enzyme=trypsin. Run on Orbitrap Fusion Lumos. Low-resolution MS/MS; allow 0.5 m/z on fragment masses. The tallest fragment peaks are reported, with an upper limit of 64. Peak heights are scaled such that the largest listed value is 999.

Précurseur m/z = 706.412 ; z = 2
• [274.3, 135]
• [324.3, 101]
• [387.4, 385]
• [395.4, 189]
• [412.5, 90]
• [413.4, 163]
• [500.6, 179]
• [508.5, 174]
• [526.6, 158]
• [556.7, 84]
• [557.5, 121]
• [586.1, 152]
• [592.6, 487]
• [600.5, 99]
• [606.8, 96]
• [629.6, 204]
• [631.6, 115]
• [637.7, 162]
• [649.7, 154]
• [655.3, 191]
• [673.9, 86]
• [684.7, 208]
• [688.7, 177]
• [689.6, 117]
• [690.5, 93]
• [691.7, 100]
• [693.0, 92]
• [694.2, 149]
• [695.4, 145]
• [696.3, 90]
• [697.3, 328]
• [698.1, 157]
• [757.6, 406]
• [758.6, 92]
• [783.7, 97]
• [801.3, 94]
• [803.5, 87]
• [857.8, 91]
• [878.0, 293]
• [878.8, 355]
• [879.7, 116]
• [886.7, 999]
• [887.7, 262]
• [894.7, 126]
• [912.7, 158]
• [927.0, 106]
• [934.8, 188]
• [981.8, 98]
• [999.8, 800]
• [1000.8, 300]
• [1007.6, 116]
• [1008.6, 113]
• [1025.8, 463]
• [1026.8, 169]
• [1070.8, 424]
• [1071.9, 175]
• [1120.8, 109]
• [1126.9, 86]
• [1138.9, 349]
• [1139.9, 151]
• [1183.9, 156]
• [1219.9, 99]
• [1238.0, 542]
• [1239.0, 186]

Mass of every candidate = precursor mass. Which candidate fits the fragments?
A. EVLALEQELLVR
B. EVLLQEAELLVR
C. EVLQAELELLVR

Pick A, EVLALEQELLVR.

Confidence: very high
Fragment annotation: 274.3 is y2; 324.3 is b3-H2O; 387.4 is y3; 395.4 is b4-H2O; 413.4 is b4; 500.6 is y4; 508.5 is b5-H2O; 526.6 is b5; 592.6 is y10²⁺; 629.6 is y5; 697.3 is prec-H2O²⁺; 757.6 is y6; 758.6 is y6 isotope; 783.7 is b7; 886.7 is y7; 887.7 is y7 isotope; 894.7 is b8-H2O; 912.7 is b8; 999.8 is y8; 1000.8 is y8 isotope; 1025.8 is b9; 1026.8 is b9 isotope; 1070.8 is y9; 1071.9 is y9 isotope; 1120.8 is b10-H2O; 1138.9 is b10; 1139.9 is b10 isotope; 1183.9 is y10; 1219.9 is b11-H2O; 1238.0 is b11; 1239.0 is b11 isotope